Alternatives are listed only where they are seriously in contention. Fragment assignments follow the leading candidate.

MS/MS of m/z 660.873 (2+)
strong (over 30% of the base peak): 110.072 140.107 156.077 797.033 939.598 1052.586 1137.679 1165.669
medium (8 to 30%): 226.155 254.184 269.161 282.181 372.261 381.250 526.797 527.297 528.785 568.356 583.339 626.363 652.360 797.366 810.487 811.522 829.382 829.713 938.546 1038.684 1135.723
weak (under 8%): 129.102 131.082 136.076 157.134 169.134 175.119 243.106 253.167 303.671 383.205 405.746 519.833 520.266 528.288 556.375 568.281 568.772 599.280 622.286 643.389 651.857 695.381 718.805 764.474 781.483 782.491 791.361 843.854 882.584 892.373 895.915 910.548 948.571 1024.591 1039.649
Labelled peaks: 156.077 y1 +H; 269.161 y2 +L; 383.205 y3 +N; 695.381 y5 +K[+56.0262]Q; 527.297 b4; 626.363 b5 +V; 810.487 b6 +K[+56.0262]; 405.746 b6²⁺; 938.546 b7 +Q; 1052.586 b8 +N; 526.797 b8²⁺; 1165.669 b9 +L; 583.339 b9²⁺; 253.167 b2-NH3; 782.491 a6; 910.548 a7; 1024.591 a8; 1137.679 a9; 652.360 prec-NH3²⁺; 110.072 imm H
Peptide candidates:
  LRQEVK[+56.0262]QNLH | probable
Mods: propionylation on K6; Matched intensity: 47%; Cleavages seen: 6 of 9; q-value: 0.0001; From protein: Mitochondrial import receptor subunit TOM34 (TOMM34, Q15785); Position in protein: 300-309; Observed mass: 1319.731 Da

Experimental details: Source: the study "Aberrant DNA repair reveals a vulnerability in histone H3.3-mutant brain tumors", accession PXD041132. This one is from Homo sapiens. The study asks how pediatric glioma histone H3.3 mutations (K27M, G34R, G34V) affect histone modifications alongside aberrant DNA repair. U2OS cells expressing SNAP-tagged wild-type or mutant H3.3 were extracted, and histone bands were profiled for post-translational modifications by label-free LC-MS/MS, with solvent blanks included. Sample details: strain: U2OS; material: cells (histone gel bands from total extract). The digest was prepared with trypsin. These are HCD spectra acquired on Q Exactive HF.